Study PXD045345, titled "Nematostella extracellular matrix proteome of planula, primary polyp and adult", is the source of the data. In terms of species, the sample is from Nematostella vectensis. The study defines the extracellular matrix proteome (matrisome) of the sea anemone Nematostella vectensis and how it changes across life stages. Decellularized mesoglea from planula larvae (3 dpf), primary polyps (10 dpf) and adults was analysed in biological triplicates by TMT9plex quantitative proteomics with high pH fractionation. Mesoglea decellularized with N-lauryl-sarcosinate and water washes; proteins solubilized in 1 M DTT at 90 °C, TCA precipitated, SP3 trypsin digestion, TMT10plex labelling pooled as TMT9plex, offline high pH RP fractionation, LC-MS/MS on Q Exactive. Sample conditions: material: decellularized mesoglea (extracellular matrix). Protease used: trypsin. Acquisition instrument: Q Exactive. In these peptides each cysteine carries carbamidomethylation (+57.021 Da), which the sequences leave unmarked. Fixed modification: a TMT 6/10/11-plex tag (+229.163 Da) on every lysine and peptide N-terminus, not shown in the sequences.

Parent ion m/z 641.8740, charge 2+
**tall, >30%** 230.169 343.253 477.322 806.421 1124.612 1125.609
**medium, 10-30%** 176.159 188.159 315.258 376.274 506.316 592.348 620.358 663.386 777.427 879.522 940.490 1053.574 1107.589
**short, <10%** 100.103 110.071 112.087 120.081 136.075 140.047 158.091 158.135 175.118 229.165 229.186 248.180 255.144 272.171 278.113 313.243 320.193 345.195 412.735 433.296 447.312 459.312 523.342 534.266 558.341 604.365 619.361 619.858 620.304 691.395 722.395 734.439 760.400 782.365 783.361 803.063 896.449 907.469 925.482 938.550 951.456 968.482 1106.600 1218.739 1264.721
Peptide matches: {"LYNADTK": "99%"}
Monoisotopic mass: 1281.7334 Da
Precursor error: +0.0 ppm
Explained intensity: 59%
Cleavages seen: 6 of 6
Protein: Tudor domain-containing protein (NEMVEDRAFT_v1g245679, A7SJJ0)
Location: 2208-2214
Observed mass: 1281.733 Da
Fragment ions:
230.169,whole tag
477.322,y2
343.253,b1
806.421,b5
940.490,y6
315.258,a1
376.274,y1
506.316,b2
777.427,y5
620.358,b3
663.386,y4
592.348,y3
691.395,b4
907.469,b6
136.075,immonium Y
760.400,y5-NH3
459.312,y2-H2O
278.113,internal YN